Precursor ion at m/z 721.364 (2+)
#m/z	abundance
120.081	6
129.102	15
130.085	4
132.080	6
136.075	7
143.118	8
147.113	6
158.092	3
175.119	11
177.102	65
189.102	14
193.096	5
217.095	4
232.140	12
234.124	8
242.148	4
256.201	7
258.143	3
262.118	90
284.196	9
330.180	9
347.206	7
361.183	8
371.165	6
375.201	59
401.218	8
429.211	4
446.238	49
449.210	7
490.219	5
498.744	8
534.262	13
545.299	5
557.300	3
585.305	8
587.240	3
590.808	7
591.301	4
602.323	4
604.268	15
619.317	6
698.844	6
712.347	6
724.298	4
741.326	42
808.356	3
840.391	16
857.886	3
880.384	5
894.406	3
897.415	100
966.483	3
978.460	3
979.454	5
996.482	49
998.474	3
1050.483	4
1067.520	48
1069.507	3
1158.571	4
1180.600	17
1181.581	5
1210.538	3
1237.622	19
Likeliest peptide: [Carbamidomethyl]-FGLAVGVHNEEGR 0.90
Modified residues: carbamidomethylation on the N-terminus
Molecular formula: C62H96N20O20
Calculated mass: 1440.7110 Da
Share of listed intensity explained: 82%
Bonds covered: 12 of 12
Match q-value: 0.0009
Observed mass: 1440.713 Da
Annotation:
- 897.415: y8
- 262.118: b2
- 177.102: a1
- 375.201: b3
- 996.482: y9
- 446.238: b4
- 1067.520: y10
- 741.326: y6
- 1237.622: y12
- 1180.600: y11
- 840.391: y7
- 604.268: y5
- 534.262: y10^2
- 232.140: y2
- 175.119: y1
- 284.196: internal-LAV
- 361.183: y3
- 498.744: y9^2
- 234.124: a2
- 590.808: y11^2
- 347.206: a3
- 449.210: y8^2
- 371.165: y6^2
- 619.317: y12^2
- 120.081: immonium F
- 712.347: prec-H2O^2
- 490.219: y4
- 880.384: y8-NH3
- 979.454: y9-NH3
- 242.148: internal-GLA
- 602.323: b6
- 724.298: y6-NH3
- 1050.483: y10-NH3
- 158.092: y1-NH3
- 587.240: y5-NH3

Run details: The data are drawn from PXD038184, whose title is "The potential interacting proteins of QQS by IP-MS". Derived from Arabidopsis thaliana. Proteolysis was carried out with trypsin. Fragmentation by HCD; spectra measured on LTQ.